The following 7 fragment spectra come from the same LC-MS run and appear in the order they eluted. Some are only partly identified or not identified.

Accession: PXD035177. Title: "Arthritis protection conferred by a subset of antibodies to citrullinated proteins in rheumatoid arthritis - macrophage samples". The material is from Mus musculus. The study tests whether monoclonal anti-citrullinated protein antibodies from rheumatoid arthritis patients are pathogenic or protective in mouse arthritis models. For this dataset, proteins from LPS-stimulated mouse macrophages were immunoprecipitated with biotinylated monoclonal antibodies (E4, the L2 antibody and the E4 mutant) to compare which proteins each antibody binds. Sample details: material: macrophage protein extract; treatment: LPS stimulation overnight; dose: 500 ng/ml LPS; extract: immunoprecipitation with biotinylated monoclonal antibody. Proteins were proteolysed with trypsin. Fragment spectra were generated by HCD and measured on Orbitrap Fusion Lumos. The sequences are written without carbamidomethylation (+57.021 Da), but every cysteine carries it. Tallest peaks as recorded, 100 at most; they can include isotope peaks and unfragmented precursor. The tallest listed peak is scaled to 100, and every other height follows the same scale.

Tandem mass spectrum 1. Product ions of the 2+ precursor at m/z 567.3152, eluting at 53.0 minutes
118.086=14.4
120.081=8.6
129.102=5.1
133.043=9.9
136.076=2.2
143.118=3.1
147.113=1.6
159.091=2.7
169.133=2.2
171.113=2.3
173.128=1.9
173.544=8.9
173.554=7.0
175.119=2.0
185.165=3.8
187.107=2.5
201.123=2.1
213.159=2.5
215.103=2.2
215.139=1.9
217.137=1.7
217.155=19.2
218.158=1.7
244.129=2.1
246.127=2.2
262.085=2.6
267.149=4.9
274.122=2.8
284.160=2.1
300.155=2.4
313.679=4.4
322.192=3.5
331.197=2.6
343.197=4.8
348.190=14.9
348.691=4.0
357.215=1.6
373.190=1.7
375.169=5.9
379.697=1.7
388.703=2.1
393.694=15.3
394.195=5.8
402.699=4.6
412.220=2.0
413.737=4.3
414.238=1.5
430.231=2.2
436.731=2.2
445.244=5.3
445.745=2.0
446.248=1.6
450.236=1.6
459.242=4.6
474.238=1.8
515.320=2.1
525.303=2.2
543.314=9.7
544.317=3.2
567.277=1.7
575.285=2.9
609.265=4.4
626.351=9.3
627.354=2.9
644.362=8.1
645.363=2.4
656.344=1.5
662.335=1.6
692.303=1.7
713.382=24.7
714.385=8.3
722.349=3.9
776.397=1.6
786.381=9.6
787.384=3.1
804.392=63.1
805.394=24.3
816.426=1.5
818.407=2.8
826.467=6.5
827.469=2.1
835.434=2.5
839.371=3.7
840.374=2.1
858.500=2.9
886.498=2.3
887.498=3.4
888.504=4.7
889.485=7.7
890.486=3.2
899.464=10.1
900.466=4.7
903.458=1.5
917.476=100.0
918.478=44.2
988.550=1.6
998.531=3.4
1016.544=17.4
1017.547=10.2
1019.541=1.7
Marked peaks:
118.086	y1 +V
217.155	y2 +V
816.426	b7
917.476	b8 +T
459.242	b8^2
1016.544	b9 +V
899.464	b8-18
450.236	b8-18^2
998.531	b9-18
889.485	a8
988.550	a9
173.128	internal-TV-28
201.123	internal-TV
300.155	internal-ALD
218.158	y2+i
890.486	a8+i
900.466	b8-18+i
918.478	b8+i
1017.547	b9+i
Potential peptides:
1. KALDQIM[+15.9949]TVV (confidence 0.70)
Observed mass: 1132.616 Da

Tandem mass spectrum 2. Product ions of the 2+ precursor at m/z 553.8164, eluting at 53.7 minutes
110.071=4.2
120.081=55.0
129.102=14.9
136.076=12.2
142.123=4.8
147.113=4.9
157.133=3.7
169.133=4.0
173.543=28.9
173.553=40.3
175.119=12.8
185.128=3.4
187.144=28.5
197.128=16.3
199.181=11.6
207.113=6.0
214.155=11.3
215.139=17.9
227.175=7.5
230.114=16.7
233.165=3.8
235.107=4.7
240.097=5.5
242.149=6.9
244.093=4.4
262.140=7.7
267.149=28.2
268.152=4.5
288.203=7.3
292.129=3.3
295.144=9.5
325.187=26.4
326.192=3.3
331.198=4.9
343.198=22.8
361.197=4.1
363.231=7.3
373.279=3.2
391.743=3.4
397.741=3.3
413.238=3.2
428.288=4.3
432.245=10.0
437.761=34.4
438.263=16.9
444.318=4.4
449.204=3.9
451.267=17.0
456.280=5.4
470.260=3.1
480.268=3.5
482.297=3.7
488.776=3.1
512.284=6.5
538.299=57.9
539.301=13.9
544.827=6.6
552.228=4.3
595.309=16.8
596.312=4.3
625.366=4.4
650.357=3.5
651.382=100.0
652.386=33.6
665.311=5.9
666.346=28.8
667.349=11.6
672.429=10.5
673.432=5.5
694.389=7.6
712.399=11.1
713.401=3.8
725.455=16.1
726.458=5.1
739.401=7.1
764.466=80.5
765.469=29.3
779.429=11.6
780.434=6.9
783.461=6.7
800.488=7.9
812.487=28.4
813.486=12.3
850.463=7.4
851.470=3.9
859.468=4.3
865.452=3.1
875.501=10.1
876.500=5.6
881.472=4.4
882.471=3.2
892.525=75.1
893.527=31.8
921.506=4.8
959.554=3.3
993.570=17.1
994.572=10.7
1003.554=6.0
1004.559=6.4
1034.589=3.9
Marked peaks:
147.113	y1 +K
331.198	y3 +SP
725.455	y7
363.231	y7^2
812.487	y8 +S
959.554	y9 +F
295.144	b2 +FF
129.102	y1-18
397.741	y8-18^2
267.149	a2
120.081	imm(F)
268.152	a2+i
726.458	y7+i
813.486	y8+i
Potential peptides:
1. FFSPAILSPK (confidence 0.90)
Protein: Ras GTPase-activating protein 4 (Rasa4, Q6PFQ7)
Observed mass: 1105.618 Da
Probable co-eluting peptide: LTQILSYLR, charge 2, m/z 553.83; its peaks: y1 175.119, b2 215.139, y2 288.203, b3 343.198, y3 451.267, b4 456.280, y4 538.299, y5 651.382, y6 764.466, y7 892.525, y8 993.570

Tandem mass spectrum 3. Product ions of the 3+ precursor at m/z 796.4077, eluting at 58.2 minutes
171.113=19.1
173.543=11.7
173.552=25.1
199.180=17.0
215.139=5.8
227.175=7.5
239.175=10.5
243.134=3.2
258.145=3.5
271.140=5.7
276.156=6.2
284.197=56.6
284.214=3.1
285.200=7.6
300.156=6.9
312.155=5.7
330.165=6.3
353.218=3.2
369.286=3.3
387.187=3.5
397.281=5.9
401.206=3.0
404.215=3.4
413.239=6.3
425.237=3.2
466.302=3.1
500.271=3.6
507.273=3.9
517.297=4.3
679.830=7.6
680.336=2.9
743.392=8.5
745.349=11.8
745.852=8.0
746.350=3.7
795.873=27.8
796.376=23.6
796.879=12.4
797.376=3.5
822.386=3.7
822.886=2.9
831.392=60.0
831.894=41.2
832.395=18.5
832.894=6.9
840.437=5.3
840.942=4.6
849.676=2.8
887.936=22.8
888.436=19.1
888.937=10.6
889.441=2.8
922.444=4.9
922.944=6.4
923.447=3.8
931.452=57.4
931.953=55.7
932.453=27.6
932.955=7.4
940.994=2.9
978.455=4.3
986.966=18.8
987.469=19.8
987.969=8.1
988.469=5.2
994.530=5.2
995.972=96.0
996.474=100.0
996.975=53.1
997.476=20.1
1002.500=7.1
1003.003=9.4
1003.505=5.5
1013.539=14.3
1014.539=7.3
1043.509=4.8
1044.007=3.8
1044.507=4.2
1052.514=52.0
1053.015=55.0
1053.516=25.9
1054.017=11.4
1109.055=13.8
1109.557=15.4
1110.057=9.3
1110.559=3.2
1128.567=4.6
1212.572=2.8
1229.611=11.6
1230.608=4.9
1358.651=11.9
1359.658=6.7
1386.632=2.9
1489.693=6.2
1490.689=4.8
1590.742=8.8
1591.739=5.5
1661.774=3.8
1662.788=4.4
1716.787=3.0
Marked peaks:
276.156	y2 +EK
404.215	y3 +Q
517.297	y4 +L
743.392	y6 +PE
1013.539	y8 +NR
507.273	y8^2
1128.567	y9 +D
1229.611	y10 +T
1358.651	y11 +E
679.830	y11^2
1489.693	y12 +M
745.349	y12^2
1590.742	y13 +T
1661.774	y14 +A
831.392	y14^2
887.936	y15^2 +L
931.452	y16^2 +S
995.972	y17^2 +E
1052.514	y18^2 +I
1109.055	y19^2 +L
171.113	b2 +GL
284.197	b3 +L
397.281	b4 +I
258.145	y2-18
387.187	y3-17
500.271	y4-17
822.386	y14-18^2
922.444	y16-18^2
922.944	y16-17^2
986.966	y17-18^2
1043.509	y18-18^2
369.286	a4
199.180	internal-LL-28
215.139	internal-IE-28
227.175	internal-LL
243.134	internal-IE
312.155	internal-IES-18
330.165	internal-IES
401.206	internal-ESLA
285.200	b3+i
680.336	y11^2+i
745.852	y12^2+i
746.350	y12^2+2i
822.886	y14-18^2+i
831.894	y14^2+i
832.395	y14^2+2i
832.894	y14^2+3i
888.436	y15^2+i
888.937	y15^2+2i
889.441	y15^2+3i
923.447	y16-17^2+i
931.953	y16^2+i
932.453	y16^2+2i
932.955	y16^2+3i
987.469	y17-18^2+i
987.969	y17-18^2+2i
988.469	y17-18^2+3i
996.474	y17^2+i
996.975	y17^2+2i
997.476	y17^2+3i
1014.539	y8+i
1044.007	y18-18^2+i
1044.507	y18-18^2+2i
1053.015	y18^2+i
1053.516	y18^2+2i
1054.017	y18^2+3i
1109.557	y19^2+i
1110.057	y19^2+2i
1110.559	y19^2+3i
1230.608	y10+i
1359.658	y11+i
1490.689	y12+i
1591.739	y13+i
1662.788	y14+i
Potential peptides:
1. GLLIESLATMETDNRPELQEK (confidence 0.99)
Protein: Proteasome adapter and scaffold protein ECM29 (Ecpas, Q6PDI5)
Observed mass: 2386.201 Da

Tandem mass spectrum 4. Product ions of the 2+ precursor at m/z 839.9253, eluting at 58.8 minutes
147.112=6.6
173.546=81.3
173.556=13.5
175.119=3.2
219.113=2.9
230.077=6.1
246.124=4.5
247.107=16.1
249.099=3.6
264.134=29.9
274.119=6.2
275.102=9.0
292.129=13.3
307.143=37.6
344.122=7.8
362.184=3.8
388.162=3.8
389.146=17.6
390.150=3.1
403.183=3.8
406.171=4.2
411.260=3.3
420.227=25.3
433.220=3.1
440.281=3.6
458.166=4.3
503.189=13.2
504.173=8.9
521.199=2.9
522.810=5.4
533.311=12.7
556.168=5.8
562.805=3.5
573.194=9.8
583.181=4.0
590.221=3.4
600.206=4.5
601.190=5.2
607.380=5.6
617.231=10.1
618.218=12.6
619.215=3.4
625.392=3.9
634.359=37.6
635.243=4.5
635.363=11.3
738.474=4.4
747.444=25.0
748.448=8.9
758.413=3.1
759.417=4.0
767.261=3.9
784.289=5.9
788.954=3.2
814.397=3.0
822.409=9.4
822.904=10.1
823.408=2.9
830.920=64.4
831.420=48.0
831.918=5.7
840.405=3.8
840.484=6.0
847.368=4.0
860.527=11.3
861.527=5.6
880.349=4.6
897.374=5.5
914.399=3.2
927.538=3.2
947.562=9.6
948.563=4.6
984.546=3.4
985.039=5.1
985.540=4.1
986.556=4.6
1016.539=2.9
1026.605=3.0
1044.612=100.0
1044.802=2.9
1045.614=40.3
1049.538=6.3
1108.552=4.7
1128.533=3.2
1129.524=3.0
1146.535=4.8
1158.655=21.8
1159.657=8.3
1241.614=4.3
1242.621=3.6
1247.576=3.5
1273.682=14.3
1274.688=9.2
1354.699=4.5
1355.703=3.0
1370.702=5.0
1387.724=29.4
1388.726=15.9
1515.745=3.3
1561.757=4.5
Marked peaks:
147.112	y1 +K
307.143	y2 +C
420.227	y3 +L
533.311	y4 +L
634.359	y5 +T
747.444	y6 +I
860.527	y7 +L
947.562	y8 +S
1044.612	y9 +P
522.810	y9^2
1158.655	y10 +N
1273.682	y11 +D
1387.724	y12 +N
292.129	b2 +QY
406.171	b3 +N
521.199	b4 +D
635.243	b5 +N
1146.535	b10
1026.605	y9-18
1370.702	y12-17
274.119	b2-18
275.102	b2-17
388.162	b3-18
389.146	b3-17
503.189	b4-18
504.173	b4-17
617.231	b5-18
618.218	b5-17
914.399	b8-18
1128.533	b10-18
1241.614	b11-18
1354.699	b12-18
264.134	a2
830.920	parent-18^2
230.077	internal-ND
344.122	internal-NDN
411.260	internal-PSLI
625.392	internal-PSLITL
390.150	b3-17+i
635.363	y5+i
748.448	y6+i
831.420	parent-18^2+i
831.918	parent-18^2+2i
861.527	y7+i
948.563	y8+i
1045.614	y9+i
1159.657	y10+i
1242.621	b11-18+i
1274.688	y11+i
1355.703	b12-18+i
1388.726	y12+i
Potential peptides:
1. QYNDNPSLITLLCK (confidence 0.99)
Protein: Interferon-induced helicase C domain-containing protein 1 (Ifih1, Q8R5F7)
Observed mass: 1677.836 Da

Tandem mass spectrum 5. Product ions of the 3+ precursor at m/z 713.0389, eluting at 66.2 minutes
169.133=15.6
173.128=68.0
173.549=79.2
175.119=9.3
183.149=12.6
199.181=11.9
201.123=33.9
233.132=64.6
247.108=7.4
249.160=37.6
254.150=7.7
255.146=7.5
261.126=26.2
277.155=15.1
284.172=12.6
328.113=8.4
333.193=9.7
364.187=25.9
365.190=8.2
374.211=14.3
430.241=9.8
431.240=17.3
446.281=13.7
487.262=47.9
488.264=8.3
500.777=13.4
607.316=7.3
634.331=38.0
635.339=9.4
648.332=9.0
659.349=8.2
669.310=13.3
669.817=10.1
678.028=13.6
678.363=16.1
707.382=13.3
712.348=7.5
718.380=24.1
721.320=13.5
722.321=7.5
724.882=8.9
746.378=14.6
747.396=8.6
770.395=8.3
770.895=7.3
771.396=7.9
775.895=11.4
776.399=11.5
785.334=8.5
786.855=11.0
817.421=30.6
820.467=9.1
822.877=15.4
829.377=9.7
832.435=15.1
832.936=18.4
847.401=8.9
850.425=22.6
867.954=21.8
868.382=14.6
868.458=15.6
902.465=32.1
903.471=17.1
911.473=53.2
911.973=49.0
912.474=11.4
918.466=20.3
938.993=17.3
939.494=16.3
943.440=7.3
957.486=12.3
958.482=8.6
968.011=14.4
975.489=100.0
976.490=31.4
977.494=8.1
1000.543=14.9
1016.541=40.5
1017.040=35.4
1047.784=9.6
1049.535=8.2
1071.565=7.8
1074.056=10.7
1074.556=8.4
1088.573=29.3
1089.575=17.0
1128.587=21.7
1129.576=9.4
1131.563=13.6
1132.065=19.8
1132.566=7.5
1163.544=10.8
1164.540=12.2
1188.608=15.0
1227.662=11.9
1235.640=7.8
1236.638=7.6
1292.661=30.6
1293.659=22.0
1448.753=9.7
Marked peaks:
284.172	y2 +HK
431.240	y3 +F
659.349	y5 +EV
817.421	y7 +GT
918.466	y8 +T
975.489	y9 +G
1088.573	y10 +L
1235.640	y11 +F
1292.661	y12 +G
1448.753	y14 +GV
724.882	y14^2
938.993	y18^2
261.126	b2 +M[+15.9949]I
374.211	b3 +L
746.378	b7
902.465	b9 +VG
1049.535	b10 +F
957.486	y9-18
233.132	a2
718.380	a7
903.471	b9+i
939.494	y18^2+i
958.482	y9-18+i
976.490	y9+i
977.494	y9+2i
1089.575	y10+i
1236.638	y11+i
1293.659	y12+i
Potential peptides:
1. M[+15.9949]ILDSLGVGFLGTGTEVFHK (confidence 0.99)
Protein: Cis-aconitate decarboxylase (Acod1, P54987)
Observed mass: 2136.095 Da

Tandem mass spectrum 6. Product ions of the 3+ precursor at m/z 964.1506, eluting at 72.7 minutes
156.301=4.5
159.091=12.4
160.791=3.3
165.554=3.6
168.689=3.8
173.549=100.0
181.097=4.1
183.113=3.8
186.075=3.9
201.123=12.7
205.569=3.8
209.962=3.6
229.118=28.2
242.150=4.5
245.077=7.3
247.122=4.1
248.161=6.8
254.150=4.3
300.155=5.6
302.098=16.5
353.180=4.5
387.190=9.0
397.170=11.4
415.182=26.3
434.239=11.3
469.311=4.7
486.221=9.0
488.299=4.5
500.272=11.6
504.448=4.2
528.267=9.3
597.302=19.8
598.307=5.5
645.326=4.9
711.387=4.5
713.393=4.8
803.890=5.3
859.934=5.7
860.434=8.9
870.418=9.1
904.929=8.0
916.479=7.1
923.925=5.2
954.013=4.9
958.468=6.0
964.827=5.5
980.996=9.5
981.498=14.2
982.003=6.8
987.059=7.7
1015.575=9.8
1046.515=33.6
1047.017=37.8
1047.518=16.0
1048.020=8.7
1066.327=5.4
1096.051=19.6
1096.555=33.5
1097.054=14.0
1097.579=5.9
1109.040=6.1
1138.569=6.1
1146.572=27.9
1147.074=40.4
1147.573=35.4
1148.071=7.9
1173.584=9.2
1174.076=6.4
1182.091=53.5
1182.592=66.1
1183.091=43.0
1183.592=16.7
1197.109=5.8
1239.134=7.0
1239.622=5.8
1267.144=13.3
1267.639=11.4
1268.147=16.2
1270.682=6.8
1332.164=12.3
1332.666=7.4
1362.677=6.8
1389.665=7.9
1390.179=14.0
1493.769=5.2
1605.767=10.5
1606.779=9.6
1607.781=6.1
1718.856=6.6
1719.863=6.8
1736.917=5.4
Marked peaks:
248.161	y2 +TK
434.239	y3 +W
597.302	y4 +Y
870.418	y6 +CI
1362.677	y10
1605.767	y12 +QD
1718.856	y13 +L
859.934	y13^2
916.479	y14^2 +L
980.996	y15^2 +E
1046.515	y16^2 +M
1096.051	y17^2 +V
1146.572	y18^2 +T
1182.091	y19^2 +A
1267.144	y21^2 +GL
229.118	b2 +LD
415.182	b4 +EG
528.267	b5 +L
1173.584	y19-17^2
397.170	b4-18
1138.569	b20-18^2
201.123	a2
387.190	a4
500.272	a5
958.468	parent-17^3
242.150	internal-LQ
245.077	internal-DE
300.155	internal-EGL
302.098	internal-DEG
159.091	imm(W)
598.307	y4+i
860.434	y13^2+i
981.498	y15^2+i
982.003	y15^2+2i
1047.017	y16^2+i
1047.518	y16^2+2i
1048.020	y16^2+3i
1096.555	y17^2+i
1097.054	y17^2+2i
1147.074	y18^2+i
1147.573	y18^2+2i
1148.071	y18^2+3i
1174.076	y19-17^2+i
1182.592	y19^2+i
1183.091	y19^2+2i
1183.592	y19^2+3i
1267.639	y21^2+i
1268.147	y21^2+2i
1606.779	y12+i
1607.781	y12+2i
1719.863	y13+i
Potential peptides:
1. LDEGLATVMELLQDHELLCIYWTK (confidence 0.99)
Protein: 2'-5'-oligoadenylate synthase-like protein 1 (Oasl1, Q8VI94)
Observed mass: 2889.430 Da

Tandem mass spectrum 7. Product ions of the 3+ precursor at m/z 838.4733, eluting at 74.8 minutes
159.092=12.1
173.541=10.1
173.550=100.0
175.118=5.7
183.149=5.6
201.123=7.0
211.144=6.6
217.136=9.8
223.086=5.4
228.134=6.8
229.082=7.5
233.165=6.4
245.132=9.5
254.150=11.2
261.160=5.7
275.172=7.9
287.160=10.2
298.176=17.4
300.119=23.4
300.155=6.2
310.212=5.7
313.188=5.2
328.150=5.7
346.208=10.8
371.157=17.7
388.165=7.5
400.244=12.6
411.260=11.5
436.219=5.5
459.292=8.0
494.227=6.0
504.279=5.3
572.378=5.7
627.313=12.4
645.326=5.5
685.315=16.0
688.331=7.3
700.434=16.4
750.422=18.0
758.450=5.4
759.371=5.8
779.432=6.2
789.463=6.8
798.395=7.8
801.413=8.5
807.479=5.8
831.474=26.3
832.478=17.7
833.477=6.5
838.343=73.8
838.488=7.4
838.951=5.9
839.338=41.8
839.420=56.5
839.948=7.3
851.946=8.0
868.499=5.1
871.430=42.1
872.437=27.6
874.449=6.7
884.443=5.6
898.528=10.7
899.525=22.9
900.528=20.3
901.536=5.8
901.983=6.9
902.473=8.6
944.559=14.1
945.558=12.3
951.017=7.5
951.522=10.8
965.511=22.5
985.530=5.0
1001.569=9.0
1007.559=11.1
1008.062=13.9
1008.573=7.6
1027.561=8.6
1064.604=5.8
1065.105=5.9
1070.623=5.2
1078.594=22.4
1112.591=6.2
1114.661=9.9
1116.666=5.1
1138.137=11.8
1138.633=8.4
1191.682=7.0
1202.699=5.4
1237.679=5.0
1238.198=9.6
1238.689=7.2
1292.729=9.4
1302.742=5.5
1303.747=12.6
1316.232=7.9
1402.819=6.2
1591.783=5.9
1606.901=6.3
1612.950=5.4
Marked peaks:
275.172	y3 +GAK
346.208	y4 +A
459.292	y5 +L
572.378	y6 +L
700.434	y7 +Q
831.474	y8 +M
944.559	y9 +I
1114.661	y11 +GL
1302.742	y13 +TS
645.326	b6
1112.591	b11
201.123	y2-17
254.150	b3-18
627.313	b6-18
832.478	y8+i
833.477	y8+2i
945.558	y9+i
Potential peptides:
1. GTLMELGISPIVTSGLIMQLLAGAK (confidence 0.99)
Observed mass: 2512.398 Da